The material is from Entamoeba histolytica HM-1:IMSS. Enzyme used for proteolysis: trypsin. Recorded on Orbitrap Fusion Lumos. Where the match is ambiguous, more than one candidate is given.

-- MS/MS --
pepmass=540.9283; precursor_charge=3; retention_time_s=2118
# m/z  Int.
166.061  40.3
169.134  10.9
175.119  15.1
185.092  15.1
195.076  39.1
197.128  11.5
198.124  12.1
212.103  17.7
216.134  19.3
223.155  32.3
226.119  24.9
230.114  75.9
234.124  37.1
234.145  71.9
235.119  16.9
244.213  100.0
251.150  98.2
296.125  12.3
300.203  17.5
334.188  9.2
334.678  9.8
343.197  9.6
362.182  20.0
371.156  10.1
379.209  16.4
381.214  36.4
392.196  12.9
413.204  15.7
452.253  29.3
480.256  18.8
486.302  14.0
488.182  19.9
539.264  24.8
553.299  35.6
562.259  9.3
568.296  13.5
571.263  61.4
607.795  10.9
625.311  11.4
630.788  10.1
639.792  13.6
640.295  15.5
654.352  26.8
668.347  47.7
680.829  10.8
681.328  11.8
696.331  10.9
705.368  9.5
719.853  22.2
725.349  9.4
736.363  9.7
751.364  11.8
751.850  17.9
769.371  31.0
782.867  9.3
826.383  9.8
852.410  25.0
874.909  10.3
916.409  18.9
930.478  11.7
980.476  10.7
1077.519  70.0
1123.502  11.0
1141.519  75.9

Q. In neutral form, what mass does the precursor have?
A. M = (m/z − 1.00728) × 3 = 1619.763 Da.

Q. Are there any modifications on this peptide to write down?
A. Yes. On the peptide: oxidation on M7.

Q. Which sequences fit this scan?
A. TQLHPQM(ox)DTTAFSK, 99%

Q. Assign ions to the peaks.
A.
| m/z | ion |
|---|---|
| 251.150 | internal-LH |
| 1141.519 | y10 |
| 230.114 | b2 |
| 234.145 | y2 |
| 1077.519 | y10-CH4SO |
| 571.263 | y10++ |
| 381.214 | y3 |
| 553.299 | y5 |
| 223.155 | internal-LH-CO |
| 769.371 | y7 |
| 452.253 | y4 |
| 654.352 | y6 |
| 852.410 | b7 |
| 226.119 | internal-PQ |
| 539.264 | y10-CH4SO++ |
| 488.182 | internal-PQM(ox)D |
| 216.134 | y2-H2O |
| 916.409 | y8 |
| 480.256 | b4 |
| 751.850 | y13-NH3++ |
| 212.103 | b2-H2O |
| 235.119 | internal-HP |
| 379.209 | internal-QLH |
| 640.295 | y11++ iso1 |
| 639.792 | y11++ |
| 198.124 | internal-PQ-CO |
| 751.364 | y7-H2O |
| 1123.502 | y10-H2O |
| 607.795 | y11-CH4SO++ |
| 696.331 | y12++ |
| 630.788 | y11-H2O++ |
| 343.197 | b3 |
| 705.368 | b6 |
| 562.259 | y10-H2O++ |

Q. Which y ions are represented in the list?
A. y2, y3, y4, y5, y6, y7, y8, y10, y11 and y12.

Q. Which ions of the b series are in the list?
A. b2, b3, b4, b6 and b7.

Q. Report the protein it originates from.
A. Coatomer subunit delta (EHI_126990, A0A8U0WP69), residues 332 to 345.

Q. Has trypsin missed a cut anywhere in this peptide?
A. None.